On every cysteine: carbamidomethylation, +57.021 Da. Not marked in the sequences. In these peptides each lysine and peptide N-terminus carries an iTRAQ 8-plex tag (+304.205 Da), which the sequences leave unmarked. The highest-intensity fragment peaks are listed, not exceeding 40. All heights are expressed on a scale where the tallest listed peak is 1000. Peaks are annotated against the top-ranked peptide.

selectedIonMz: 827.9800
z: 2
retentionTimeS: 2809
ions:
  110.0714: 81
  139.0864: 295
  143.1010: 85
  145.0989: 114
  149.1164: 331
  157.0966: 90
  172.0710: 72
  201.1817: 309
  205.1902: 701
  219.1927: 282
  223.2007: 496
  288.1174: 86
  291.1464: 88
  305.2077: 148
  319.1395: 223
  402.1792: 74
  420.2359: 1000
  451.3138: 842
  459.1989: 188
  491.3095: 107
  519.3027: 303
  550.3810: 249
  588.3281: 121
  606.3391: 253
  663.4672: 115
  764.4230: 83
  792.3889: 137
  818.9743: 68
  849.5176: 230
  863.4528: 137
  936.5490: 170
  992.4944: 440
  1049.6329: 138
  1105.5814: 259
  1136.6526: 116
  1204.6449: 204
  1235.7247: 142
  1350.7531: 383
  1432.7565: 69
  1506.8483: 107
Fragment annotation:
* 451.3138 = y(1) +K
* 550.3810 = y(2) +V
* 663.4672 = y(3) +L
* 1049.6329 = y(6) +WAE
* 1136.6526 = y(7) +S
* 1235.7247 = y(8) +V
* 420.2359 = b(1) +D
* 519.3027 = b(2) +V
* 606.3391 = b(3) +S
* 863.4528 = b(5) +WA
* 992.4944 = b(6) +E
* 1105.5814 = b(7) +L
* 1204.6449 = b(8) +V
* 588.3281 = b(3)-H2O
* 491.3095 = a(2)
* 818.9743 = precursor-H2O++
Possible identities:
1. DVSWAELVK, probability 0.99
Modified residues: only the fixed ones | Formula: C62[13C]14H123N17[15N]2O21 | Precursor mass error: -5.8 ppm | Explained intensity: 48% | Bond coverage: 7 of 8 | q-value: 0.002 | Source protein: Xanthine dehydrogenase (C7M84_013571, A0A3R7NW33) | Protein positions: 1064-1072 | Termini: one end was not made by the enzyme | Stretches of unproven order: W4-A5

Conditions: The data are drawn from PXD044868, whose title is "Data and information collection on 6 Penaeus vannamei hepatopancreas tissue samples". The specimen is from Penaeus vannamei. Sample details: material: hepatopancreas; treatment: white spot syndrome virus infection; time: 12 h post infection. Protease for the digest: trypsin. Mass spectrometer used: Q Exactive HF.